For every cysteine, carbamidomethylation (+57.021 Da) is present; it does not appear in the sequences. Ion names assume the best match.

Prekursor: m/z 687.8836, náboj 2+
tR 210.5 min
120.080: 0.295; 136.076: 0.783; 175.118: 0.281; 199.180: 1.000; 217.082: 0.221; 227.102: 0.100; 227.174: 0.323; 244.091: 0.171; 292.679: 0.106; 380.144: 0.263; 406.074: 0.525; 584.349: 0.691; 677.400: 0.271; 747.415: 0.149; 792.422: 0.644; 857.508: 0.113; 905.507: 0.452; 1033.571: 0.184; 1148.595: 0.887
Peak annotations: 175.12 y1, 677.40 y5, 792.42 y6, 905.51 y7, 1033.57 y8, 1148.60 y9, 227.17 b2, 199.18 a2, 244.09 int. DQ, 120.08 immonium F
Proposed peptide: LLDQLDFELIR - very high, 99%
Modifications: none; Molecular formula: C63H103N15O19; Precursor mass error: -2.0 ppm; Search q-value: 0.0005; Protein match: Muramoyltetrapeptide carboxypeptidase (PP_4799, Q88DM6); Location: 96-106; Taxon: Pseudomonas putida; Precursor neutral mass: 1373.753 Da

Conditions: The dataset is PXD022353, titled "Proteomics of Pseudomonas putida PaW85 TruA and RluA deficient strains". Sample species: Pseudomonas putida KT2440. Sample conditions: strain: PaW85 (KT2440 isogenic); material: whole cells; genotype: rluA deletion; medium: M9 glucose + casamino acids; time: mid-log phase. Digest: trypsin. MS/MS acquired on LTQ Orbitrap XL.